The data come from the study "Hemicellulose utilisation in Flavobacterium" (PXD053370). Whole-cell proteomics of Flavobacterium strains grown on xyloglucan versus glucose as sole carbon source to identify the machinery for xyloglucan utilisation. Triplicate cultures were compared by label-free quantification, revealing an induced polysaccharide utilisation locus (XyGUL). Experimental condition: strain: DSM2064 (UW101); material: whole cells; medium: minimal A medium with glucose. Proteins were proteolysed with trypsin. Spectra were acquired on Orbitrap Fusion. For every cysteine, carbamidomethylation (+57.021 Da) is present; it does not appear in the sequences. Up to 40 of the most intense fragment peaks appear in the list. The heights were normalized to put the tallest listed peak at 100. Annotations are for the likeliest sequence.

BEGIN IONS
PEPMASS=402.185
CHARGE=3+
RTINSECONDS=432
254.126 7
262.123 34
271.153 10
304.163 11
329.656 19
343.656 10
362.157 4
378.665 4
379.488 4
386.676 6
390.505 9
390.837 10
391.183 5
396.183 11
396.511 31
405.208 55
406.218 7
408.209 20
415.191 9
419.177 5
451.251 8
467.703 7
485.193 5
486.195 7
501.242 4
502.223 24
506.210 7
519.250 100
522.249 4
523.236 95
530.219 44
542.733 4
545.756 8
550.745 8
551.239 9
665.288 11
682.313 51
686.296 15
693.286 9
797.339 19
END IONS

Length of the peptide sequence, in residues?
Length: 9 residues.

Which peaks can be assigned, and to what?
- 254.126: b2-NH3
- 262.123: b4(2+)
- 271.153: b2
- 304.163: y2
- 343.656: b5(2+)
- 391.183: b3-NH3
- 396.183: parent-H2O(3+)
- 396.511: parent-NH3(3+)
- 405.208: y3
- 408.209: b3
- 467.703: y7(2+)
- 501.242: y4-H2O
- 502.223: y4-NH3
- 506.210: b4-NH3
- 519.250: y4
- 523.236: b4
- 545.756: y8(2+)
- 665.288: y5-NH3
- 682.313: y5
- 686.296: b5
- 797.339: y6

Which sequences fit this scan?
#1 NRHDYNTER [99%]

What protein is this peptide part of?
Small ribosomal subunit protein uS15 (rpsO, A0AA94F2Q3, Flavobacterium columnare), residues 46 to 54 (other genes whose proteins hold it: 1).

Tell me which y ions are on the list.
y2, y3, y4, y5, y6, y7 and y8.

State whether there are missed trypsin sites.
Missed sites: 1, after R2.